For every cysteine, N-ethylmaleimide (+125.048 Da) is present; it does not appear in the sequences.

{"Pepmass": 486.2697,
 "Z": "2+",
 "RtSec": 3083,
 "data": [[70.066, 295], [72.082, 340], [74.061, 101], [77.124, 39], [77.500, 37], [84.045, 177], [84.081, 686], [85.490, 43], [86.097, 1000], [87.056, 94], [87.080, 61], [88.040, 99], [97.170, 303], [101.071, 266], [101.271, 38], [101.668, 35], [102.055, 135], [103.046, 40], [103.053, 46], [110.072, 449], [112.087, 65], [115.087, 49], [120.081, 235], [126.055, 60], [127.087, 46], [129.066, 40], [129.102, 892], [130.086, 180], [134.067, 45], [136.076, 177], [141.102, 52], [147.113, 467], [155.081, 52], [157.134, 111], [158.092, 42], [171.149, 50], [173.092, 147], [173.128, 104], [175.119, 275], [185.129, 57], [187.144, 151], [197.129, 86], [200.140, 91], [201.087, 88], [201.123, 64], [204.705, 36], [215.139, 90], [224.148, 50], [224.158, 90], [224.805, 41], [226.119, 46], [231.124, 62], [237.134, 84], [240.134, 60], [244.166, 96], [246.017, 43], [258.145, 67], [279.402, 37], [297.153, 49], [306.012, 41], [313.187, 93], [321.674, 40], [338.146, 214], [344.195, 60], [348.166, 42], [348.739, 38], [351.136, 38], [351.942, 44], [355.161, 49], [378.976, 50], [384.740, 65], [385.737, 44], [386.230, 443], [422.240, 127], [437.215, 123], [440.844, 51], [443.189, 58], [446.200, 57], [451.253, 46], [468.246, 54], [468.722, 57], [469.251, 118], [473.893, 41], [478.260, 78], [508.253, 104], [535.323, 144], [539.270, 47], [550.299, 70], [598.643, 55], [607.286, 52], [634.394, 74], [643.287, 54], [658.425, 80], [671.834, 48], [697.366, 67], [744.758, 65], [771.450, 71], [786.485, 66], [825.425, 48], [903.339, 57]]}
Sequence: AEHVIFQK (secure, 99%)
Chemical formula: C45H70N12O12 | Monoisotopic mass: 970.5236 Da | Matched intensity: 55% | Backbone bonds with an ion: 6 of 7 | From protein: Protein mahjong (mahj, Q9W2F2) | Residues: 864-871 | Protein's organism: Drosophila melanogaster
Fragment annotation: 147.113 -> y1 +K | 422.240 -> y3 +FQ | 535.323 -> y4 +I | 634.394 -> y5 +V | 771.450 -> y6 +H | 386.230 -> y6++ | 201.087 -> b2 +AE | 338.146 -> b3 +H | 437.215 -> b4 +V | 550.299 -> b5 +I | 697.366 -> b6 +F | 825.425 -> b7 +Q | 129.102 -> y1-H2O | 130.086 -> y1-NH3 | 258.145 -> y2-NH3 | 173.092 -> a2 | 72.082 -> immonium V | 84.045 -> immonium E-H2O | 84.081 -> immonium K-NH3 | 86.097 -> immonium L/I | 101.071 -> immonium Q | 102.055 -> immonium E | 110.072 -> immonium H | 120.081 -> immonium F

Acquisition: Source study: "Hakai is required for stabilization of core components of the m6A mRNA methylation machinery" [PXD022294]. The sample is from Drosophila melanogaster. Sample details: strain: S2R+; material: cells; genotype: control knockdown (lacZ dsRNA). Peptides were generated by digestion with trypsin. Instrument: Q Exactive Plus; fragmentation: HCD.